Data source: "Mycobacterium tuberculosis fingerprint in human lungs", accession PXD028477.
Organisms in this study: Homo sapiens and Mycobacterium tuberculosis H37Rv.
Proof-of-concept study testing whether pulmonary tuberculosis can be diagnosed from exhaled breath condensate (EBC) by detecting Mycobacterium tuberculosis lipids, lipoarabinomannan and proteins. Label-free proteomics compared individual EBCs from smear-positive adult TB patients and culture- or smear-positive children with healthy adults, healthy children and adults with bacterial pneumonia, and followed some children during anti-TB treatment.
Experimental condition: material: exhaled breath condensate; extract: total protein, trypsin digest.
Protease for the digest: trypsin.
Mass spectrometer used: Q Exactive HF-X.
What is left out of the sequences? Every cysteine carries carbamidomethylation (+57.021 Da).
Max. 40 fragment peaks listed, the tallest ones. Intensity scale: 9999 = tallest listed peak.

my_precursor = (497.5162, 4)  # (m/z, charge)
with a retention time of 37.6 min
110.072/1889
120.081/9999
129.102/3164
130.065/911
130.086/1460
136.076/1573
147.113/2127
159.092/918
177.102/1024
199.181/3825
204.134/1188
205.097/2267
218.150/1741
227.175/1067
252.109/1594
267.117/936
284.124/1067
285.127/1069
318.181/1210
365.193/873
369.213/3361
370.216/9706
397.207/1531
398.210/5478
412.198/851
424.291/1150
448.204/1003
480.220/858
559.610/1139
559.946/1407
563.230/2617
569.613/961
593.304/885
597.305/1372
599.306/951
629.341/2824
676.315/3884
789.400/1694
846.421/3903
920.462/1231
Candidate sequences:
* ILGGHLDAK[Hex]GSFPWQAK (confidence 0.35)
Precursor neutral mass: 1986.036 Da
Peak identities: 110.07 H immonium, 120.08 F immonium, 129.10 y1-H2O, 130.09 y1-NH3, 147.11 y1, 159.09 W immonium, 199.18 a2, 218.15 y2, 227.18 b2, 252.11 GGH internal, 365.19 LGGH internal, 412.20 PWQ internal, 629.34 y5, 846.42 y7-NH3, 920.46 y8